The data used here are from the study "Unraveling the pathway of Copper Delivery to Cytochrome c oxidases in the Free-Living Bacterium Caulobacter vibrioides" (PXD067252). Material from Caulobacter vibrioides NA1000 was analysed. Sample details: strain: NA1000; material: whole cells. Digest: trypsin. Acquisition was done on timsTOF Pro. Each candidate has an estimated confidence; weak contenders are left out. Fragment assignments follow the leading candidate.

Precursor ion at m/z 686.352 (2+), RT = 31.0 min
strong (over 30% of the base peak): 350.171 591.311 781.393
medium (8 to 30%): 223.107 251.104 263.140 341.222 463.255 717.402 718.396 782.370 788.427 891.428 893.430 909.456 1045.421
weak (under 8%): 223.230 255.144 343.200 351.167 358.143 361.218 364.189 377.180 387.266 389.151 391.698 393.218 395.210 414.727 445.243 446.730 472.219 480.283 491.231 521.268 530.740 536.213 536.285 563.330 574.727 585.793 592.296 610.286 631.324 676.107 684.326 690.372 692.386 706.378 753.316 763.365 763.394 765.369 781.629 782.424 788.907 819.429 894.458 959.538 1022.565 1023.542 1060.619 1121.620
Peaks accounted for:
223.107	a2
251.104	b2
263.140	internal-YV
350.171	b3
393.218	y3
445.243	b4-H2O
463.255	b4
521.268	y4
591.311	b5
684.326	y5
781.393	y6
909.456	y7
1121.620	y9
Peptide call: SYVLQPYQM(ox)VK [0.99]
Mods: oxidation on M9
Calculated mass: 1370.6904 Da
Intensity explained: 49%
Bond coverage: 7 of 10
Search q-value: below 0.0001
Protein match: Peptide chain release factor 2 (prfB, B8GWM3)